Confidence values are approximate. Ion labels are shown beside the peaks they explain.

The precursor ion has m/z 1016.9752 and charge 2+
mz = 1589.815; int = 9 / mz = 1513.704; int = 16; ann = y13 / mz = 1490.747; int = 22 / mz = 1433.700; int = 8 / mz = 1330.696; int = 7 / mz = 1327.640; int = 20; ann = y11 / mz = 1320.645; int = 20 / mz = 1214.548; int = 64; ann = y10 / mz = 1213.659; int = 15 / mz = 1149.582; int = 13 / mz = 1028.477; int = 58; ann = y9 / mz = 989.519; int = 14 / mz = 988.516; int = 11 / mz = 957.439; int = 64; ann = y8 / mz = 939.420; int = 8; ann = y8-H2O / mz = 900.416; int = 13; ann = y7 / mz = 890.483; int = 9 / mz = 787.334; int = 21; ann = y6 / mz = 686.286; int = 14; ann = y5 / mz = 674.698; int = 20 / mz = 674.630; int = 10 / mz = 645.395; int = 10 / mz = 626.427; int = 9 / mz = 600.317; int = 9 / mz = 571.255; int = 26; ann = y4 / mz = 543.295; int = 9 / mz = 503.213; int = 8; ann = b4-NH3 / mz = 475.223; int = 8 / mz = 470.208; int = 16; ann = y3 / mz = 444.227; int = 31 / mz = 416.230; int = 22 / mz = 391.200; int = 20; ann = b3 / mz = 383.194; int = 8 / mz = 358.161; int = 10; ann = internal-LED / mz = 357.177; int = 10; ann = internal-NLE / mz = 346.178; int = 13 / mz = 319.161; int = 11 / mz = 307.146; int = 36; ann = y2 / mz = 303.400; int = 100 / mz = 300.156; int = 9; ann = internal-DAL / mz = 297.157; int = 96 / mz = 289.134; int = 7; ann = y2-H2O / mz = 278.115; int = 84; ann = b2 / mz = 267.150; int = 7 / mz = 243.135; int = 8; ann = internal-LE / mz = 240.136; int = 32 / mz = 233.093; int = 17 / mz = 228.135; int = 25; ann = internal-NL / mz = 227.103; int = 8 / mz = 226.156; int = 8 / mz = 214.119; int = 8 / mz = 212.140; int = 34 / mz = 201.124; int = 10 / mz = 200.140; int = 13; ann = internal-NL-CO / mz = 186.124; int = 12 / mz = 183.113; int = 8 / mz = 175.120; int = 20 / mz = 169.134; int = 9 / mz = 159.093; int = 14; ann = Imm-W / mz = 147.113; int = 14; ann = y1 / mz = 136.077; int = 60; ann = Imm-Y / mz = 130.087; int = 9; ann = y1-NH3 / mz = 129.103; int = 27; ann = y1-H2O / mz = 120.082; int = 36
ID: YNLEDALWAGLTDTYC(+57.02)K
Estimated confidence: 0.99
Error: +5.4 ppm
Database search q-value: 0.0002
Species: Drosophila melanogaster
Peptide ends: one end was not made by the enzyme

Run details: The sample comes from Drosophila melanogaster. The peptides come from proteins digested with trypsin. Fragmentation type: HCD.